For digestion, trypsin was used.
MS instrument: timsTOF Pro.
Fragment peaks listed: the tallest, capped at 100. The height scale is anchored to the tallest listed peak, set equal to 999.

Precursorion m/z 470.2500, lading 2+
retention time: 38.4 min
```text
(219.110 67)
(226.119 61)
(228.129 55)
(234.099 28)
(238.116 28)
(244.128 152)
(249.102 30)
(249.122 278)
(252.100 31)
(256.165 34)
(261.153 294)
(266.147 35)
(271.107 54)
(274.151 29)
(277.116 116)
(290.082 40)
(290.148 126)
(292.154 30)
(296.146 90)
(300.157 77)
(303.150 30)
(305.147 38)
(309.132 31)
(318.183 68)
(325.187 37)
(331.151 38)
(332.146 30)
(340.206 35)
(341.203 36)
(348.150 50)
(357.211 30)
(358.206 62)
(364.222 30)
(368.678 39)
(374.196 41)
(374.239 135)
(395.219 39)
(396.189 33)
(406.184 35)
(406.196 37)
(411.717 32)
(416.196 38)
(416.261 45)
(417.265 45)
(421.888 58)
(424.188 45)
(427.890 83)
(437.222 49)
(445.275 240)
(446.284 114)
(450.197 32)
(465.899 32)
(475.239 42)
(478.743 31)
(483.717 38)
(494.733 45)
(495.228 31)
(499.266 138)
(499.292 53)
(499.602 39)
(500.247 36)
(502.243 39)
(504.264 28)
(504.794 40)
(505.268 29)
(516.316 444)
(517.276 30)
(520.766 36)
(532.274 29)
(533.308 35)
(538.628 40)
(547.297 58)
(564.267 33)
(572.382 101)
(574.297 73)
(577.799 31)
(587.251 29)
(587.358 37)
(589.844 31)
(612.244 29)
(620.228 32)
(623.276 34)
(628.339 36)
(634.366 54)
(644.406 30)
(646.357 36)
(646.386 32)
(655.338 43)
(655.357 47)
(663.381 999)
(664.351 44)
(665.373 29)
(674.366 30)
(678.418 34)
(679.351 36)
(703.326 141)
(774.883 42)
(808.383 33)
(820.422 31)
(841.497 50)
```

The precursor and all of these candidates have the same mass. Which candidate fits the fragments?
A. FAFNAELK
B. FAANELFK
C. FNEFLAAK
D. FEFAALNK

(D)
Matches (b and y ions) = 1 for A, 2 for B, 0 for C and 9 for D.

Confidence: 0.95
Peak labels: int FA 219.110, y2-NH3 244.128, a2 249.122, int AAL 256.165, y2 261.153, b2 277.116, int FAA 290.148, y3-NH3 357.211, y3 374.239, a3 396.189, b3-H2O 406.184, b3 424.188, y4 445.275, b4 495.228, y5-NH3 499.292, y5 516.316, y6-NH3 646.357, y6 663.381, b6 679.351